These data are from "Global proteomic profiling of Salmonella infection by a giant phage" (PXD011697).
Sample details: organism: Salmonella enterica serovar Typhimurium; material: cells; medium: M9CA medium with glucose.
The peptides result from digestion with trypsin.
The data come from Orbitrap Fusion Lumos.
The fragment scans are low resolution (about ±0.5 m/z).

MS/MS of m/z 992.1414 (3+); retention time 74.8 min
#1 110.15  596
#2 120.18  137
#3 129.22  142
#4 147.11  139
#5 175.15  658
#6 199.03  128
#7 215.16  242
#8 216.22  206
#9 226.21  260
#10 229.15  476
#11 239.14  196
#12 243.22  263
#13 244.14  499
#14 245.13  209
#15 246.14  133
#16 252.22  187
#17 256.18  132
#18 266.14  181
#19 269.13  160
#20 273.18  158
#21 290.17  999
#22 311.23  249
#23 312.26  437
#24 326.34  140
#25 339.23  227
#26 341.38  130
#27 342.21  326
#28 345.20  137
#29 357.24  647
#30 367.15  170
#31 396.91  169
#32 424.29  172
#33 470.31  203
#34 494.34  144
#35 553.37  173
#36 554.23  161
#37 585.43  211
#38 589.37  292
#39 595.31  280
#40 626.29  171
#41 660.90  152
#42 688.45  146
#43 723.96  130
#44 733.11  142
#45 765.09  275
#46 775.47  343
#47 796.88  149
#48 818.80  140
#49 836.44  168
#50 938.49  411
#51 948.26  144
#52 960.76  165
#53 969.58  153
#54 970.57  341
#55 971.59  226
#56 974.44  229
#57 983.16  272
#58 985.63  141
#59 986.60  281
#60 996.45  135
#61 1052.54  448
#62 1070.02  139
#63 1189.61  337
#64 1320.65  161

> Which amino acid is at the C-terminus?
R (arginine).

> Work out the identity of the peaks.
ion	m/z
y2+	290.17
y1+	175.15
b3+	357.24
imm(H)	110.15
b2+	244.14
y9+	1052.54
y8+	938.49
y7+	775.47
y10+	1189.61
y5+	589.37
y10++	595.31
b2-H2O+	226.21
b3-H2O+	339.23
b4+	470.31
b5-H2O+	553.37
b7+	836.44
y11+	1320.65
y2-NH3+	273.18
y11++	660.90
y14++	796.88
y6+	688.45
y20++	1070.02
imm(F)	120.18
y19++	996.45

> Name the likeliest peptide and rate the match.
ENLITHQFAGGTIGNTMHNYSVLADDR
How sure: 99%

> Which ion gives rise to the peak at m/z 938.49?
The ion observed at m/z 938.49 is y8+. It represents the last 8 residues (YSVLADDR), charge 1+.